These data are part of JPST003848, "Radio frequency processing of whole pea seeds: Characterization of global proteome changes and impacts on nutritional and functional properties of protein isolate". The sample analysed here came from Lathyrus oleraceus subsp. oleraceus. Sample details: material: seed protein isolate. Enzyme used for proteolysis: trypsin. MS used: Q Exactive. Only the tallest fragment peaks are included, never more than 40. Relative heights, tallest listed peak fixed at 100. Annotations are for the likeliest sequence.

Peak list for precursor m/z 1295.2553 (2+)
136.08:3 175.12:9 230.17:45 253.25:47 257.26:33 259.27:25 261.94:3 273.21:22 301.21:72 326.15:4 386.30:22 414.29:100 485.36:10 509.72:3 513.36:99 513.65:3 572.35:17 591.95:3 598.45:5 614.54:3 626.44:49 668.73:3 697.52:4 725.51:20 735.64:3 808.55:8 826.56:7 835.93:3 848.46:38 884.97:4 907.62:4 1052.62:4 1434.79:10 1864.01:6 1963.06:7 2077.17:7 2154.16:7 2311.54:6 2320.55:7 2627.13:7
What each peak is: {"y1": 175.12, "cleaved tag": 230.17, "a1": 273.21, "b1": 301.21, "a2": 386.30, "b2": 414.29, "a3": 485.36, "b3": 513.36, "y5": 572.35, "a4": 598.45, "b4": 626.44, "a5": 697.52, "b5": 725.51, "b6-18": 808.55, "b6": 826.56, "y7": 848.46, "b7-18": 907.62, "y11": 1434.79}
Shortlist:
1. (tmt)-AIVIVTVTEGK(tmt)GDFELVGQR (prob. 99%)
Modifications: a TMT 6/10/11-plex tag on the N-terminus and a TMT 6/10/11-plex tag on K11
Chemical formula: C111[13C]8H199N27[15N]2O34
Precursor mass error: +0.7 ppm
Share of listed intensity explained: 74%
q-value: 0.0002
Residues the ladder does not order: V7-E9, G10-D13, F14-E15, L16-Q19